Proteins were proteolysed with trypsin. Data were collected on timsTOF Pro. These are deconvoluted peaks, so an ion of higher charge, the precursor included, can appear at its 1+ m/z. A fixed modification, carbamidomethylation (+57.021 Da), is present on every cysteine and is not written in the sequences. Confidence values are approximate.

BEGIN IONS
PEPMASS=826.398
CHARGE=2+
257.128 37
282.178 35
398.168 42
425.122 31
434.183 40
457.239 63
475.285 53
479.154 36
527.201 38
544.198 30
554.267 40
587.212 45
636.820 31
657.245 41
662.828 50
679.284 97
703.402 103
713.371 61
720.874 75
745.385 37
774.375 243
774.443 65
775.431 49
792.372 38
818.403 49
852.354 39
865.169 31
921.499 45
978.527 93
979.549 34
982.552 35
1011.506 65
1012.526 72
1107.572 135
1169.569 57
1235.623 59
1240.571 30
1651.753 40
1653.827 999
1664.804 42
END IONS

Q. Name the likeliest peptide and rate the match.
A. ESAEQEGFADILSQK (99%)

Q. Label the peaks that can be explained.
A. 475.285 is y4+, 527.201 is b5-H2O+, 657.245 is b6-NH3+, 703.402 is y6+, 774.443 is y7+, 921.499 is y8+, 978.527 is y9+, 1107.572 is y10+, 1235.623 is y11+